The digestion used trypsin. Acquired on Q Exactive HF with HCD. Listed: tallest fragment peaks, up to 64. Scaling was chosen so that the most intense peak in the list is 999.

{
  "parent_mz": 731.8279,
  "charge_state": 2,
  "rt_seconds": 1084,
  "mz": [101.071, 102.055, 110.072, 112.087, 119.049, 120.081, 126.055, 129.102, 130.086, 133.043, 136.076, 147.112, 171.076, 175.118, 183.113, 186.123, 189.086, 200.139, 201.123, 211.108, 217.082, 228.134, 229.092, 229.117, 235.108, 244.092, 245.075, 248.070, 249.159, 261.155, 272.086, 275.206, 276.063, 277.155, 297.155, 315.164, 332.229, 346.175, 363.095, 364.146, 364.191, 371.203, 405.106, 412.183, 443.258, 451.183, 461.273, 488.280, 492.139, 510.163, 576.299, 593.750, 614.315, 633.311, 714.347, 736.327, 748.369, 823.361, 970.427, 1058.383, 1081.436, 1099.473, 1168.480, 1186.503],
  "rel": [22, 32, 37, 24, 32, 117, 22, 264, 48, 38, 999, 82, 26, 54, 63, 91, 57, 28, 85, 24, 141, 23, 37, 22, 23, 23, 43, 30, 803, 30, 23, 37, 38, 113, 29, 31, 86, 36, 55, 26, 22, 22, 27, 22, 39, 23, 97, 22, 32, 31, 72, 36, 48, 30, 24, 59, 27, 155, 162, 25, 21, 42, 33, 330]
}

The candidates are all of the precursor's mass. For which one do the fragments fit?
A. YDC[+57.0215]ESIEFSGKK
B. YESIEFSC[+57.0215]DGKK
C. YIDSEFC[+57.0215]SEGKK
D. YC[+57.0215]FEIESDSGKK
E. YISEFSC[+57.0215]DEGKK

Chosen: E (YISEFSC[+57.0215]DEGKK).

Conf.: 99%
Matched peaks: 102.055 = imm E | 120.081 = imm F | 129.102 = y1-H2O | 130.086 = y1-NH3 | 133.043 = imm C(cam) | 136.076 = imm Y | 147.112 = y1 | 183.113 = IS-H2O internal | 186.123 = GK internal | 189.086 = SE-CO internal | 201.123 = IS internal | 217.082 = SE internal | 235.108 = FS internal | 245.075 = DE internal | 248.070 = SC[+57.0215] internal | 249.159 = a2 | 275.206 = y2 | 276.063 = C[+57.0215]D internal | 277.155 = b2 | 297.155 = EGK-H2O internal | 315.164 = EGK internal | 332.229 = y3 | 346.175 = b3-H2O | 363.095 = SC[+57.0215]D internal | 364.191 = b3 | 405.106 = C[+57.0215]DE internal | 412.183 = y7 2+ | 443.258 = y4-H2O | 451.183 = SEFS internal | 461.273 = y4 | 492.139 = SC[+57.0215]DE internal | 510.163 = FSC[+57.0215]D internal | 576.299 = y5 | 593.750 = y10 2+ | 736.327 = y6 | 823.361 = y7 | 970.427 = y8 | 1099.473 = y9 | 1168.480 = y10-H2O | 1186.503 = y10